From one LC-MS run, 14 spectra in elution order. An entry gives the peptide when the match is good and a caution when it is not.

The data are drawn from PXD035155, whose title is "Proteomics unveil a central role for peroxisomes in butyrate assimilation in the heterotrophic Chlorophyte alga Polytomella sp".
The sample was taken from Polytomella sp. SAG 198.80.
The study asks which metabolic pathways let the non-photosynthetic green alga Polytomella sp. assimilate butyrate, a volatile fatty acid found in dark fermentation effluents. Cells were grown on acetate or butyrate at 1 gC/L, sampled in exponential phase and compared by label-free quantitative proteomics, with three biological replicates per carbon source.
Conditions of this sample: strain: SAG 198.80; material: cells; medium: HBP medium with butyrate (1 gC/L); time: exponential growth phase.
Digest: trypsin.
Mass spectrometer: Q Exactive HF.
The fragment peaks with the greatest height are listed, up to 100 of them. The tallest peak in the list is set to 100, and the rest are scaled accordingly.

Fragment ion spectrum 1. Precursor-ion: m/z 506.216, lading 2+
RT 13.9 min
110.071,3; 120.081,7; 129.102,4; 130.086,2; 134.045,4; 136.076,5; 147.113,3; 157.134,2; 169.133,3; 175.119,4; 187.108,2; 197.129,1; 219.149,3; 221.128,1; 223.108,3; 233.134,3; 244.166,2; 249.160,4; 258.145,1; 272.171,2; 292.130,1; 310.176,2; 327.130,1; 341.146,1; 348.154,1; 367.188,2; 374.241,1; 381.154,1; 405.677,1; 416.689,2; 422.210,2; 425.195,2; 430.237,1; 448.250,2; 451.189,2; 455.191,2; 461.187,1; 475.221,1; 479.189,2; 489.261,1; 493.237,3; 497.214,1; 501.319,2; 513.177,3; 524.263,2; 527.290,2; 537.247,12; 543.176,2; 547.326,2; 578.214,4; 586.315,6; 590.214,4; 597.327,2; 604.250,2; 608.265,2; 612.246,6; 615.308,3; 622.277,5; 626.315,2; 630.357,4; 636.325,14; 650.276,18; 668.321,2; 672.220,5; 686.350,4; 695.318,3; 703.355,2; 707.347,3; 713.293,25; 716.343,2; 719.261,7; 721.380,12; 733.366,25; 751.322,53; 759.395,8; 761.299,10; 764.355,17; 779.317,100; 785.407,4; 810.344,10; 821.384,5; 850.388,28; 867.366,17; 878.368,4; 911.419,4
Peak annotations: y1+ (134.045), y4+ (513.177), y5+ (612.246), y6+ (713.293), y7+ (810.344), y8+ (867.366), b7+ (650.276), b8+ (779.317), b8-H2O+ (761.299), a7+ (622.277), a8+ (751.322), parent-H2O++ (497.214)
Peptide call: GSGPTVEEVD, carrying a sodium ion in place of a proton (+21.982 Da) at an undetermined site (high, 90%)

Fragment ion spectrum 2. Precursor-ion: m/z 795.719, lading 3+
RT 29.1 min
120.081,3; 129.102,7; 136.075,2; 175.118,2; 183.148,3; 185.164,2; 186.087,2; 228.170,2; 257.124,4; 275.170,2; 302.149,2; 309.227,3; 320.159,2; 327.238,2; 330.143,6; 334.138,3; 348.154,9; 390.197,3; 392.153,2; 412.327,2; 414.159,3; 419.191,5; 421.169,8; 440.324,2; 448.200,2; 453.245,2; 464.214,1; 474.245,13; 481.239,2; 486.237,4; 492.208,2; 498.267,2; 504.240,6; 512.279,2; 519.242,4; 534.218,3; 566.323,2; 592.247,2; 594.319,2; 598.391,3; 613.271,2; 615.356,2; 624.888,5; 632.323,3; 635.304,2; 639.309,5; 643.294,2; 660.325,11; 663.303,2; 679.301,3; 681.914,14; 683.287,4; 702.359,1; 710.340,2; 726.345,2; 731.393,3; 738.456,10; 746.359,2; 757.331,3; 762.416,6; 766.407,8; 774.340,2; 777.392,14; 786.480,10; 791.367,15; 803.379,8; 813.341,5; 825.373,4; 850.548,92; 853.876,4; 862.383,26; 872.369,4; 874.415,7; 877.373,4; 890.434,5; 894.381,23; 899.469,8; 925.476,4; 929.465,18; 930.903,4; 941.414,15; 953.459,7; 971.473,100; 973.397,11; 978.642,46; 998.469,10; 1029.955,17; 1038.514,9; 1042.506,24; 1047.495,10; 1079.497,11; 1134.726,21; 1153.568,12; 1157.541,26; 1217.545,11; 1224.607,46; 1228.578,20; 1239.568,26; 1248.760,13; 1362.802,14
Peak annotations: y3+ (390.197), y4+ (504.240), y6+ (660.325), y7+ (791.367), y8+ (890.434), y16++ (894.381), y18++ (973.397), y19++ (1029.955), y20++ (1079.497), b2+ (228.170), b3+ (327.238), b4+ (440.324), b6+ (598.391), b19++ (998.469), y1-H2O+ (129.102), y4-H2O+ (486.237), y6-NH3+ (643.294), y7-NH3+ (774.340), b3-H2O+ (309.227), a4+ (412.327), F immonium (120.081)
Peptide call: KVVISAPSNDAPMFVMGVNNEK and a potassium ion in place of a proton (+37.956 Da), position not fixed by the fragments (low, 40%); other (low, 60%)

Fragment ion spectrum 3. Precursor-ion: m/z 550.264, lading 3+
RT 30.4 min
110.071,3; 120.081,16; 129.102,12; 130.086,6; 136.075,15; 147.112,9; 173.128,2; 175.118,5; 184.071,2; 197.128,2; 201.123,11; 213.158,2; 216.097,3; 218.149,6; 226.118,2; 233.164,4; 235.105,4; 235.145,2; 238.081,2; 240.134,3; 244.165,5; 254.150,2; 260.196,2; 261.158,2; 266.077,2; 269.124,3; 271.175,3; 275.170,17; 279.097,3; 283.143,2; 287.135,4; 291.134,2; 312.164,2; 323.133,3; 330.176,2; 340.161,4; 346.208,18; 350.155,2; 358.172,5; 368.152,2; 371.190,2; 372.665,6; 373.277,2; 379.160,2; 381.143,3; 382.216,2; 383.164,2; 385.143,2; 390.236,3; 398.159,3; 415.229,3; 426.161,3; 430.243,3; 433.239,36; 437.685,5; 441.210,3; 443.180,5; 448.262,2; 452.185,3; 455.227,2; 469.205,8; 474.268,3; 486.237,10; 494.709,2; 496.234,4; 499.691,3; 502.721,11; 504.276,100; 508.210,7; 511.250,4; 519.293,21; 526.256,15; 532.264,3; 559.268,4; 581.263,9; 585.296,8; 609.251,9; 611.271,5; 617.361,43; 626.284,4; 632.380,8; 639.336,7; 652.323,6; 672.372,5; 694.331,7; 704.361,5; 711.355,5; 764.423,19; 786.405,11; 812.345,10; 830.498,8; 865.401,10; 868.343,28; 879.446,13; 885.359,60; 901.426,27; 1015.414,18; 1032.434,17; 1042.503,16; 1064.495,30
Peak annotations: y1+ (147.112), y2+ (218.149), y3+ (275.170), y4+ (346.208), y5+ (433.239), y6+ (504.276), y7+ (617.361), y8+ (764.423), y10+ (1064.495), b5+ (585.296), b7+ (885.359), b8+ (1032.434), y1-H2O+ (129.102), y1-NH3+ (130.086), y2-NH3+ (201.123), y5-H2O+ (415.229), b3-NH3+ (340.161), b4-NH3+ (469.205), b4-NH3++ (235.105), b7-NH3+ (868.343), b8-NH3+ (1015.414), b8-NH3++ (508.210), internal-SAG (216.097), internal-FL-CO (233.164), internal-FL (261.158), internal-ASAG (287.135), F immonium (120.081), Y immonium (136.075)
Peptide call: NNKEVYDFLASAGAK and a sodium ion in place of a proton (+21.982 Da), position not fixed by the fragments (high, 90%)

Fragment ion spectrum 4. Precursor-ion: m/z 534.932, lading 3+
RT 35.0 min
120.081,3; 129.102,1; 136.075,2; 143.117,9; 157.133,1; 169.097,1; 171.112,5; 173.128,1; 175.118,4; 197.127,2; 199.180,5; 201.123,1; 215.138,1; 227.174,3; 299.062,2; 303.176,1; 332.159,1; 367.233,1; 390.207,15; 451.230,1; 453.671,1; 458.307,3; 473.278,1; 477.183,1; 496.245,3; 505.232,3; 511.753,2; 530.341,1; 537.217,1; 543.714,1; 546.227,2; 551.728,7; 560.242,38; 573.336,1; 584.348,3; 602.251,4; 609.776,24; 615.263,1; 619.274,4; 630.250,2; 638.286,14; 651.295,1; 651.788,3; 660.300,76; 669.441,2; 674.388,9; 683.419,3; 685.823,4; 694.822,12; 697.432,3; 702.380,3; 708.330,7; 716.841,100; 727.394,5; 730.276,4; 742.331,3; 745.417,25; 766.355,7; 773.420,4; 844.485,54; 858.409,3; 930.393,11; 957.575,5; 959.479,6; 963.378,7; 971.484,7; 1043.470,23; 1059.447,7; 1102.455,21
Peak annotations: nothing assigned
Peptide call: no confident match

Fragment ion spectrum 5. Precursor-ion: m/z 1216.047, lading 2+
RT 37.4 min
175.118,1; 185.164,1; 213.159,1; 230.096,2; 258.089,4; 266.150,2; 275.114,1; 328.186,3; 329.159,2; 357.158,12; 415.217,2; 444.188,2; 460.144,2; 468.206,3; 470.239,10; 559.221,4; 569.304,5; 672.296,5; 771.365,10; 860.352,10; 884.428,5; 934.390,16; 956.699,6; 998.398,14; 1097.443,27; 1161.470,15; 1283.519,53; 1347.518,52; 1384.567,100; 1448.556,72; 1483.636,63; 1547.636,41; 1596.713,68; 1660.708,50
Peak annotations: y1+ (175.118), y8+ (998.398), y9+ (1161.470), y11+ (1347.518), y12+ (1448.556), y13+ (1547.636), y14+ (1660.708), b2+ (213.159), b3+ (328.186), b4+ (415.217), b6+ (672.296), b7+ (771.365), y11-CH4SO+ (1283.519), y12-CH4SO+ (1384.567), y13-CH4SO+ (1483.636), y14-CH4SO+ (1596.713), a2+ (185.164), internal-PC(+57.02)-CO (230.096), internal-PC(+57.02) (258.089), internal-PC(+57.02)V (357.158), internal-SPC(+57.02)V (444.188), internal-DSPC(+57.02) (460.144), internal-PC(+57.02)VL (470.239)
Peptide call: IVDSPC(+57.02)VLVTGEYGW(+31.99)SANM(+15.99)ER (moderate, 80%); other (very low, 20%)

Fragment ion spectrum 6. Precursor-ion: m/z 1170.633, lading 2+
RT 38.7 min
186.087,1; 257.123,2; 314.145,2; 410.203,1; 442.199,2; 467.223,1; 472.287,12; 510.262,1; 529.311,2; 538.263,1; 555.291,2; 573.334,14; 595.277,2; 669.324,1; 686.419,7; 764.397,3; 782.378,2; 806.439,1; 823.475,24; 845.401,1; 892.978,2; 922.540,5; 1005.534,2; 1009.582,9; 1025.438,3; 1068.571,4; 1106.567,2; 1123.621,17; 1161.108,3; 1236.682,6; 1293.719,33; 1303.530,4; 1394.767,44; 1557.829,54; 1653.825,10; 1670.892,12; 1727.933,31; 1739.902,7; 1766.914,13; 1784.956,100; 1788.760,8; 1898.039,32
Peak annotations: y4+ (472.287), y5+ (573.334), y6+ (686.419), y7+ (823.475), y8+ (922.540), y9+ (1009.582), y10+ (1123.621), y11+ (1236.682), y12+ (1293.719), y13+ (1394.767), y14+ (1557.829), y15+ (1670.892), y16+ (1727.933), y17+ (1784.956), y17++ (892.978), y18+ (1898.039), b2+ (186.087), b3+ (314.145), b4+ (442.199), b5+ (555.291), b7+ (669.324), b16+ (1653.825), b17+ (1766.914), y7-NH3+ (806.439), y20-H2O++ (1068.571), b5-NH3+ (538.263), b6-NH3+ (595.277), b8-H2O+ (764.397), parent-H2O++ (1161.108), internal-QQ (257.123)
Peptide call: GQQQLGGLYTGINSVHITPLSR picked at isotope +1 (very high, 99%)
Backbone bonds with an ion: 17 of 21

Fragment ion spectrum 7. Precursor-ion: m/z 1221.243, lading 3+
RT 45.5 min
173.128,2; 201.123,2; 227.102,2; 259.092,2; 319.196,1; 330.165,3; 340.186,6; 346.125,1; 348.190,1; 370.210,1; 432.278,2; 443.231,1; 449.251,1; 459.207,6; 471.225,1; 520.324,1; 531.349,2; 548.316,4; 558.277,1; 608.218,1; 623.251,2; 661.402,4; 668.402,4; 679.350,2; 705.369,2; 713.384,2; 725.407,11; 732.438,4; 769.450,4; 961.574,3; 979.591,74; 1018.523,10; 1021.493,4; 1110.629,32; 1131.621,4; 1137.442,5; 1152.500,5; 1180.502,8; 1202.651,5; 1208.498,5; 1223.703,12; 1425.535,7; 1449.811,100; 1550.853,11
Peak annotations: y3+ (319.196), y4+ (432.278), y5+ (531.349), y6+ (668.402), y7+ (769.450), y9+ (979.591), y10+ (1110.629), y11+ (1223.703), y13+ (1449.811), y13++ (725.407), y14+ (1550.853), b2+ (201.123), b3+ (330.165), b4+ (459.207), b5+ (558.277), b12+ (1180.502), y9-H2O+ (961.574), a2+ (173.128), internal-PE (227.102), internal-EE (259.092), internal-PEL (340.186), internal-TDE (346.125), internal-MPLT (443.231), internal-PLTH (449.251), internal-PELM (471.225), internal-PLTHV (548.316), internal-PLTHVL (661.402)
Peptide call: SLEEVGAGDQGHM(+15.99)FGYATDETPELMPLTHVLATK picked at isotope +1 (high, 85%); other (very low, 15%)
Backbone bonds with an ion: 15 of 33

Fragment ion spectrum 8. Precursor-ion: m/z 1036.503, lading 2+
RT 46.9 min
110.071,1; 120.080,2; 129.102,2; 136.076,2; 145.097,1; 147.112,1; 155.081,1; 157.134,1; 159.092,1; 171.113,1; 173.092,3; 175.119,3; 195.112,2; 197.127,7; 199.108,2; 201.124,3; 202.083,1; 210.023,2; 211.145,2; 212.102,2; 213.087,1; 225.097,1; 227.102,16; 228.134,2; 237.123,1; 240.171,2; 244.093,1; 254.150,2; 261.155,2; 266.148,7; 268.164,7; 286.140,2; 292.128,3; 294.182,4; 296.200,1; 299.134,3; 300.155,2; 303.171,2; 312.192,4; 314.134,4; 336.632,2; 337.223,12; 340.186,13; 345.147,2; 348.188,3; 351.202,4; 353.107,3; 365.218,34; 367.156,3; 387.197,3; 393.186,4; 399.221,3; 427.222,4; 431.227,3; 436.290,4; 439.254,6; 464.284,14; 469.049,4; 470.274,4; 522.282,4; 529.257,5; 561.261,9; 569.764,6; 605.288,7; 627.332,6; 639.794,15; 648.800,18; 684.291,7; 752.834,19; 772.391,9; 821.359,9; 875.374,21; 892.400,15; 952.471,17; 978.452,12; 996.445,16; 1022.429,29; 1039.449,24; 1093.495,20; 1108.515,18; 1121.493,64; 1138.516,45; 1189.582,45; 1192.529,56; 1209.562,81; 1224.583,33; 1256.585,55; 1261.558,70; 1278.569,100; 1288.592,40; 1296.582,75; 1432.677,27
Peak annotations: y2+ (237.123), b2+ (244.093), b7+ (684.291), b8+ (821.359), b9+ (892.400), b10+ (1039.449), b11+ (1138.516), b11++ (569.764), b12+ (1209.562), b12++ (605.288), b13+ (1296.582), b13++ (648.800), b9-NH3+ (875.374), b10-NH3+ (1022.429), b11-NH3+ (1121.493), b11-NH3++ (561.261), b12-NH3+ (1192.529), b13-H2O+ (1278.569), b13-H2O++ (639.794), b15-H2O++ (752.834), internal-AT-CO (145.097), internal-AT-H2O (155.081), internal-VA (171.113), internal-AT (173.092), internal-PE-CO (199.108), internal-VT (201.124), internal-NP (212.102), internal-PE (227.102), internal-SPE (314.134), internal-PEI (340.186), internal-PEIV (439.254), H immonium (110.071), F immonium (120.080)
Peptide call: QDGNPATHAFVASPEIVTAF (moderate, 65%); other (very low, 35%)

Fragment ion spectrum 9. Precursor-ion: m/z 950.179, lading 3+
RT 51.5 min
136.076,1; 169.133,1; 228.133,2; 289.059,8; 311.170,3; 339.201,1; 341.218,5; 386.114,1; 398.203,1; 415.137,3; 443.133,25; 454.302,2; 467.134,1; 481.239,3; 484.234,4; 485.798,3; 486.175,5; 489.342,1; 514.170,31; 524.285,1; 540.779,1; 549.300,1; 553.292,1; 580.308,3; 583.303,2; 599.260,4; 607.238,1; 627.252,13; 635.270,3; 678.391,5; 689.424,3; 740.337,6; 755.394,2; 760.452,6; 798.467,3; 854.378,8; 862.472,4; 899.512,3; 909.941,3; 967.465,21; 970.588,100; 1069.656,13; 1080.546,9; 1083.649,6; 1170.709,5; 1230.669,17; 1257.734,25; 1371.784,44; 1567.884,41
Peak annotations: y4+ (489.342), y6+ (689.424), y7+ (760.452), y9+ (970.588), y9++ (485.798), y10+ (1069.656), y11+ (1170.709), y12+ (1257.734), y13+ (1371.784), y15+ (1567.884), b2+ (289.059), b3+ (386.114), b4+ (443.133), b5+ (514.170), b6+ (627.252), b7+ (740.337), b8+ (854.378), b9+ (967.465), b9++ (484.234), b10+ (1080.546), b10++ (540.779), a4+ (415.137), a5+ (486.175), a6+ (599.260), internal-LN (228.133), internal-NPV (311.170), internal-PGAI (339.201), internal-ILN (341.218), internal-SNPV (398.203), internal-ILNI (454.302), internal-PIAAET (583.303)
Peptide call: HC(+47.98)PGAILNIISNPVNSTVPIAAETLKK (high, 90%)
Backbone bonds with an ion: 18 of 26

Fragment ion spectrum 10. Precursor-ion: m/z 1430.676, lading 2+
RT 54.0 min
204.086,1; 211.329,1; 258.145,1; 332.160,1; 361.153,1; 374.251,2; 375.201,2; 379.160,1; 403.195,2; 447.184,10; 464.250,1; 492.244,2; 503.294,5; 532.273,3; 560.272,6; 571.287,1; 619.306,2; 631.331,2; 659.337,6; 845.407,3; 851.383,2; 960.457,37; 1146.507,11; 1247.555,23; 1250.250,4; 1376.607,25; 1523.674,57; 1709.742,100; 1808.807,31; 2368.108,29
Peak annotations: y3+ (374.251), y4+ (503.294), y8+ (960.457), y10+ (1146.507), y11+ (1247.555), y12+ (1376.607), y13+ (1523.674), y14+ (1709.742), y15+ (1808.807), y20+ (2368.108), b3+ (258.145), b5+ (492.244), y7-H2O+ (845.407), b4-H2O+ (403.195), b6-H2O+ (571.287), a5+ (464.250), internal-YAP (332.160), internal-PYAD (447.184), internal-PYADL (560.272), internal-PYADLV (659.337)
Peptide call: GLSYAPYADLVWFETGEPNMDEARK picked at isotope +1 (high, 90%)
Backbone bonds with an ion: 11 of 24

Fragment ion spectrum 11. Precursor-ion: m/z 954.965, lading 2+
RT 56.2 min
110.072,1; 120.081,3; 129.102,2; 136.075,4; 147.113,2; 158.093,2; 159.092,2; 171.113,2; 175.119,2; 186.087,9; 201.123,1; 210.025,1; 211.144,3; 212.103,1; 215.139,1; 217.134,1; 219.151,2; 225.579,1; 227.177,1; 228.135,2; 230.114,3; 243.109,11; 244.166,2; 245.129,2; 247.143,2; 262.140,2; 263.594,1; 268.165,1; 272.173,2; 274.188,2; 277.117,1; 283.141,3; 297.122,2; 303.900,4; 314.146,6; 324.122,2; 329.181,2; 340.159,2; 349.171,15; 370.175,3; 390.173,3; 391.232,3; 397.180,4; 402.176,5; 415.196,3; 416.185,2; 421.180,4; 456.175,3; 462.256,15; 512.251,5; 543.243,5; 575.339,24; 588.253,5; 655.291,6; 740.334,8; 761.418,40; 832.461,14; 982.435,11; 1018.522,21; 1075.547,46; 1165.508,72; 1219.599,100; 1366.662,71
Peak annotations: nothing assigned
Peptide call: no peptide assigned

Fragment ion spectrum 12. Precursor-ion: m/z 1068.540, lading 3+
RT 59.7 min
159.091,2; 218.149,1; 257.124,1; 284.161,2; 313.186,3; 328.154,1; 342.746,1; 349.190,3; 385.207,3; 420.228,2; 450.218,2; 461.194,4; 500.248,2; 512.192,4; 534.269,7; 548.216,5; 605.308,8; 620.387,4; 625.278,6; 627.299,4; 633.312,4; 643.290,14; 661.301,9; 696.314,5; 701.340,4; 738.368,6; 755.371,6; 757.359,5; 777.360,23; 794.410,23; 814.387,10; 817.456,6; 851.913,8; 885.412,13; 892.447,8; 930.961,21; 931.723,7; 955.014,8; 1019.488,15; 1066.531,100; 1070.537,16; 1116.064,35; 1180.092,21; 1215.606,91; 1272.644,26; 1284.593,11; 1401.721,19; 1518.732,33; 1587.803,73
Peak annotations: y2+ (218.149), y3+ (349.190), y4+ (420.228), y5+ (534.269), y6+ (605.308), y15+ (1587.803), y15++ (794.410), y16++ (851.913), y18++ (930.961), y21++ (1066.531), y22++ (1116.064), y23++ (1180.092), y24++ (1215.606), b6+ (661.301), b3-H2O+ (284.161), b4-H2O+ (385.207), b6-H2O+ (643.290), internal-ANA (257.124), internal-IAQ (313.186)
Peptide call: ISTTEEIAQVGTISAN(+0.98)GEREIGDLIANAMAK (high, 90%)
Backbone bonds with an ion: 13 of 30

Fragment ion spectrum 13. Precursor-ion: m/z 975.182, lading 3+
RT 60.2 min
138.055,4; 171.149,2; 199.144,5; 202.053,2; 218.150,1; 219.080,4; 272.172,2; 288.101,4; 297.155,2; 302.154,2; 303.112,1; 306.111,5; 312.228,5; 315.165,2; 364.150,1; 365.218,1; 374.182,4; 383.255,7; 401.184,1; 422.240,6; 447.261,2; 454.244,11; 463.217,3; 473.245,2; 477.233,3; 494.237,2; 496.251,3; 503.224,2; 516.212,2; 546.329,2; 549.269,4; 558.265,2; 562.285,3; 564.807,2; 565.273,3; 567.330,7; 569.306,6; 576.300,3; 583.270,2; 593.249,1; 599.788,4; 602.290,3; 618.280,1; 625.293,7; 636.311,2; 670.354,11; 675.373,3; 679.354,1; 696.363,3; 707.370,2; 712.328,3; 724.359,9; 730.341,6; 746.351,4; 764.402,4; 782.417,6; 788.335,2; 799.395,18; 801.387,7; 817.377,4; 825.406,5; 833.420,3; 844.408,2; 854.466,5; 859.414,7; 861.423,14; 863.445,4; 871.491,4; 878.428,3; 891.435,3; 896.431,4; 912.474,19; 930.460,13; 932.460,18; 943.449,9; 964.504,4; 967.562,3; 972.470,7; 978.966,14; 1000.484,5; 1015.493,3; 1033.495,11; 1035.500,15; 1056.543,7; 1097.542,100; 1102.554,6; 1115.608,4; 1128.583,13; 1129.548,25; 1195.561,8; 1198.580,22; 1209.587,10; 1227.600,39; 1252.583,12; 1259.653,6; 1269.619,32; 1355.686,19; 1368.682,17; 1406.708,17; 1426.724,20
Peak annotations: y3+ (374.182), y4+ (473.245), y5+ (602.290), y6+ (730.341), y7+ (801.387), y9+ (1000.484), y10+ (1097.542), y10++ (549.269), y11+ (1198.580), y11++ (599.788), y12+ (1269.619), y13+ (1368.682), b2+ (199.144), b3+ (312.228), b5+ (546.329), b6+ (675.373), b8+ (871.491), y6-H2O+ (712.328), y12-NH3+ (1252.583), y17-NH3++ (833.420), a2+ (171.149), internal-PAQ (297.155), internal-GTGV (315.165), internal-AYE (364.150), internal-VIAY (447.261), internal-PVWA (454.244), internal-IAYE (477.233), internal-QEVH (494.237), internal-PAQAQ (496.251), internal-PVWAI (567.330), internal-PAQAQE (625.293)
Peptide call: VVIAYEPVWAIGTGVVATPAQAQEVHAF (very high, 99%)
Backbone bonds with an ion: 15 of 27

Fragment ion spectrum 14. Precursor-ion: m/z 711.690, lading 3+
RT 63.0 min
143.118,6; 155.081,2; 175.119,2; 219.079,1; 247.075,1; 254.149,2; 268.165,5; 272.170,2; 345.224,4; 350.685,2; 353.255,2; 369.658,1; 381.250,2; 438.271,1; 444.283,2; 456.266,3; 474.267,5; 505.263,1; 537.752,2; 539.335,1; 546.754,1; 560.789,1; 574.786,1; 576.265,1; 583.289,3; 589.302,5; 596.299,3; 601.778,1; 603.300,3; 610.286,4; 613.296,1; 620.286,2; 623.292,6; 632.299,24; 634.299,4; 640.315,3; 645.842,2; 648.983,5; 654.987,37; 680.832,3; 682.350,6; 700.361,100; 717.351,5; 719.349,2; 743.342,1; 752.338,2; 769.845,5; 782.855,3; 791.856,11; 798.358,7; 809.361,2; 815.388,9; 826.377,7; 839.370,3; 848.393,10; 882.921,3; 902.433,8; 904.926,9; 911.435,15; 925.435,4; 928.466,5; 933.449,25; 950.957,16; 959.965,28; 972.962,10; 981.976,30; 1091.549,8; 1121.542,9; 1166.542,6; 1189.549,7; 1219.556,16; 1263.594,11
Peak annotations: nothing assigned
Peptide call: not identified